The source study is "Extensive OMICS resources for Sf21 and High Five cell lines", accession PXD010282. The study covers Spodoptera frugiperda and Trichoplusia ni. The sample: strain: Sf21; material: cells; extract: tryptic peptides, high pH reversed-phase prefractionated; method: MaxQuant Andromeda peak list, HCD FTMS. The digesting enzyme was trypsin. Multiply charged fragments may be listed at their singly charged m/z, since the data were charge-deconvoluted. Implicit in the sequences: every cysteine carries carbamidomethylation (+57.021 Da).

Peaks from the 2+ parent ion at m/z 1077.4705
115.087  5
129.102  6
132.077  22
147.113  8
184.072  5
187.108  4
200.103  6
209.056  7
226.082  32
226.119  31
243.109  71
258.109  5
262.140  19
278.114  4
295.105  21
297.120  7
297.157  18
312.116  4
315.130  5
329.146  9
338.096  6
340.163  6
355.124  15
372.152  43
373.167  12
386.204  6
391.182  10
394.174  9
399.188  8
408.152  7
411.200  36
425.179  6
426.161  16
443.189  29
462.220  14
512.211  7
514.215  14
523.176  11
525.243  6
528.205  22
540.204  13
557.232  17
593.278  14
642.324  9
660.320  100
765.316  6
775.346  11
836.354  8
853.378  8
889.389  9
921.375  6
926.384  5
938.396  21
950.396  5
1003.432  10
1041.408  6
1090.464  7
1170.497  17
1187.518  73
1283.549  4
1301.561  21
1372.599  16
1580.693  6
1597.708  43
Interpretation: NQEANPQANPSNNDPTAEDK
How sure: almost certain, 99%
Competing matches: nothing close
Mods: none
Calculated mass: 2152.9257 Da
Precursor mass error: +0.3 ppm
Bond coverage: 16 of 19
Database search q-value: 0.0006
Measured neutral mass: 2152.926 Da
Order not fixed by the main ion series: N1-Q2, P6-Q7, P15-T16
Peaks accounted for:
y(6)+	660.32
y(11)+	1187.52
b(2)+	243.11
b(3)+	372.15
y(15)+	1597.71
ANPQ internal	411.20
b(2)-NH3+	226.08
PQ internal	226.12
b(4)+	443.19
PSNND internal	528.21
y(12)+	1301.56
y(2)+	262.14
PQA internal	297.16
b(5)+	557.23
y(11)-NH3+	1170.50
y(13)+	1372.60
b(4)-NH3+	426.16
b(3)-NH3+	355.12
y(4)+	462.22
PTAED internal	514.22
b(5)-NH3+	540.20
y(7)+	775.35
y(9)+	1003.43
y(3)+	391.18
QEA internal	329.15
y(8)+	889.39
y(1)+	147.11
b(8)-NH3+	836.35
b(8)+	853.38
PTAE internal	399.19
y(10)+	1090.46
EAN-H2O internal	297.12
y(15)-NH3+	1580.69
y(1)-H2O+	129.10
NPQ internal	340.16
QA internal	200.10
b(7)-NH3+	765.32
b(4)-H2O+	425.18
QE internal	258.11
b(9)-NH3+	950.40
EAN internal	315.13
y(12)-H2O+	1283.55